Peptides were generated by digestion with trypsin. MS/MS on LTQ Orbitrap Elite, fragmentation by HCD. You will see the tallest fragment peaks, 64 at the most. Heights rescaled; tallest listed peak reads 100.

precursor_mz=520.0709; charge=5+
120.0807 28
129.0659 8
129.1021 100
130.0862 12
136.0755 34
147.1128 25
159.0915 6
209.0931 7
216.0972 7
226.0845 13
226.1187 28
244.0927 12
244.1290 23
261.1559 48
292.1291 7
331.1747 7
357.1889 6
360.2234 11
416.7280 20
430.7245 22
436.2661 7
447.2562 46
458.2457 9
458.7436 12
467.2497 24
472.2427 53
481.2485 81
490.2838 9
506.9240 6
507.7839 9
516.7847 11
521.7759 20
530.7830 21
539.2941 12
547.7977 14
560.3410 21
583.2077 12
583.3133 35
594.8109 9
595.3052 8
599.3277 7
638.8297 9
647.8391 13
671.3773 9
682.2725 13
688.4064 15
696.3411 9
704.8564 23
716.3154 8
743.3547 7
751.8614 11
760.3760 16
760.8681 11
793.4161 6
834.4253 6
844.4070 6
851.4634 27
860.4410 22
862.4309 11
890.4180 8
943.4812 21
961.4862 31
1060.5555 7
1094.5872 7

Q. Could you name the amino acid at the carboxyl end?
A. K = lysine.

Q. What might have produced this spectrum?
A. VKAHYGGFTVQNEAN[Deamidated]KYQISVNK
Match confidence: 99%

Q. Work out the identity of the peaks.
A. 147.1128 -> y1, 261.1559 -> y2, 360.2234 -> y3, 447.2562 -> y4, 560.3410 -> y5, 688.4064 -> y6, 851.4634 -> y7, 490.2838 -> y8(2+), 1094.5872 -> y9, 547.7977 -> y9(2+), 583.3133 -> y10(2+), 647.8391 -> y11(2+), 704.8564 -> y12(2+), 436.2661 -> b4, 599.3277 -> b5, 357.1889 -> b7(2+), 860.4410 -> b8, 430.7245 -> b8(2+), 961.4862 -> b9, 481.2485 -> b9(2+), 1060.5555 -> b10, 530.7830 -> b10(2+), 594.8109 -> b11(2+), 129.1021 -> y1-H2O, 130.0862 -> y1-NH3, 244.1290 -> y2-NH3, 671.3773 -> y6-NH3, 638.8297 -> y11-H2O(2+), 760.3760 -> y13-NH3(2+), 696.3411 -> b7-NH3, 943.4812 -> b9-H2O, 472.2427 -> b9-H2O(2+), 521.7759 -> b10-H2O(2+), 743.3547 -> b14-NH3(2+), 216.0972 -> int NE-CO, 226.0845 -> int NE-H2O, 244.0927 -> int NE, 292.1291 -> int YQ, 120.0807 -> immonium F, 136.0755 -> immonium Y

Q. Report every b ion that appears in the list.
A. b4, b5, b7, b8, b9, b10 and b11.